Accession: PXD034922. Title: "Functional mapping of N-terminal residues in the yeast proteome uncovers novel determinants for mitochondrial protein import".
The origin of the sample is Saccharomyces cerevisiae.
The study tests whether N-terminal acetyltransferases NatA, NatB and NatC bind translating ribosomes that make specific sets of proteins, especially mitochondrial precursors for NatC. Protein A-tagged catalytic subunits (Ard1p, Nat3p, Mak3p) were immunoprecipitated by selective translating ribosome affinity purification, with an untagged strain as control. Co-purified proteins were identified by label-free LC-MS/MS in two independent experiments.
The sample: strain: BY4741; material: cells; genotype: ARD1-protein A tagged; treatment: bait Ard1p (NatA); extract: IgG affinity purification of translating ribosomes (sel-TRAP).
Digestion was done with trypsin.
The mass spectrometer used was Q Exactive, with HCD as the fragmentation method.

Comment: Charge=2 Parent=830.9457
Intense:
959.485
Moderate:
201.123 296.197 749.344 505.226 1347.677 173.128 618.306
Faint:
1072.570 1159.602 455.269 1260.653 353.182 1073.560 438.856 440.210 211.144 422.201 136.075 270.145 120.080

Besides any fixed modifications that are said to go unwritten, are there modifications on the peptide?
No reportable modification.

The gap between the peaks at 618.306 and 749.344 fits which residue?
Difference 131.038, in line with methionine (M) (residue mass 131.040).

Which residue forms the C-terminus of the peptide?
Lysine [K].

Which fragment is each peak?
y_4 505.226, y_5 618.306, y_6 749.344, y_8 959.485, y_9 1072.570, y_10 1159.602, y_11 1260.653, y_12 1347.677, b_2 201.123, b_3-H2O 296.197, a_2 173.128, internal LP 211.144, internal LPLM 455.269

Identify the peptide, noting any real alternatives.
LSLSTSLPLMLNDEK, 0.99

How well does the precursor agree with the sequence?
Since the calculated m/z is 830.9449, the error works out to +0.9 ppm.

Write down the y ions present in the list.
y4, y5, y6, y8, y9, y10, y11 and y12.